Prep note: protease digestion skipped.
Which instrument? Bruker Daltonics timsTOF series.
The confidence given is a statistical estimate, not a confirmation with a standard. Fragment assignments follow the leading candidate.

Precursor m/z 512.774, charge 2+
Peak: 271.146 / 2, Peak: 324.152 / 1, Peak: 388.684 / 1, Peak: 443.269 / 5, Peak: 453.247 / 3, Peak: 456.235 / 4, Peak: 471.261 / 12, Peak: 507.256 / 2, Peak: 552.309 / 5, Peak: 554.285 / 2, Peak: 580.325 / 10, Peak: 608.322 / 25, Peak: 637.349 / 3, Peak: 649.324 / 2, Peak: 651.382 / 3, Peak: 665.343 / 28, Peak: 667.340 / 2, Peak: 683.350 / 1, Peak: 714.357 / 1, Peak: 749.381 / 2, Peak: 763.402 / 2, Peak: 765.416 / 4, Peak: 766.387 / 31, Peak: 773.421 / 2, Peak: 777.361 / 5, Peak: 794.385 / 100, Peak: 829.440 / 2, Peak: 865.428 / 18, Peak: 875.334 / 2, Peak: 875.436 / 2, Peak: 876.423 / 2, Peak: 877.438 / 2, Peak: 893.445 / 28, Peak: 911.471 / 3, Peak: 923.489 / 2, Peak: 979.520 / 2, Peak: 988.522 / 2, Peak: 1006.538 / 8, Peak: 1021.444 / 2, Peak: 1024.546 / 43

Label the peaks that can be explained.
- b7, 794.385
- p, 1024.546
- a7, 766.387
- b6, 665.343
- b8, 893.445
- b5, 608.322
- b4, 471.261
- a5, 580.325
- a4, 443.269
- b7-NH3, 777.361
- a6, 637.349
- b4-H2O, 453.247
- y5, 554.285
- b8-H2O, 875.436
- b2, 271.146
- b8-NH3, 876.423
- b8-NH3 isotope, 877.438
- b7-H2O++, 388.684

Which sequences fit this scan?
NRISHGEVL, probability 99%

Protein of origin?
Serrate RNA effector molecule homolog (SRRT, Q9BXP5), residues 652 to 660.

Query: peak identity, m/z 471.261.
The peak at m/z 471.261 is the ion b4, which here means the first 4 residues (NRIS), charge 1+.